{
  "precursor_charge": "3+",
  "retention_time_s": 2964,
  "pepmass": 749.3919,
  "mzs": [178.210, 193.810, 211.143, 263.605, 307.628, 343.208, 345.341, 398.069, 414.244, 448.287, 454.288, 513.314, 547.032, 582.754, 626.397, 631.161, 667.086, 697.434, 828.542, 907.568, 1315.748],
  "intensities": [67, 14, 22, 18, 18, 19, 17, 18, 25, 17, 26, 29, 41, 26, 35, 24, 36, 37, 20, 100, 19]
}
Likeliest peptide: QLEEHFPDQGASPLALVAAPR
Confidence: strong, 90%
Modifications: none; Molecular formula: C100H156N28O31; Theoretical neutral mass: 2245.1491 Da; Precursor error: +2.1 ppm; Source protein: Mycolic acid-containing lipids exporter MmpL11 (mmpL11, A0QP18); Taxon: Mycolicibacterium smegmatis; Neutral mass: 2245.154 Da
Assignments: 343.208 -> y3+, 414.244 -> y4+, 513.314 -> y5+, 626.397 -> y6+, 697.434 -> y7+, 907.568 -> y9+, 454.288 -> y9++, 582.754 -> b10-NH3++, 211.143 -> PL internal

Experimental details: The sample was taken from Mycolicibacterium smegmatis. Experimental condition: material: cells; genotype: wild type (untagged); time: stationary phase (24 h); medium: Middlebrook 7H9 with 0.2% glycerol and 0.05% Tween 80; extract: anti-FLAG immunoprecipitation eluate. Digestion enzyme: trypsin. Spectra were acquired by HCD fragmentation; the instrument was Orbitrap Fusion Lumos.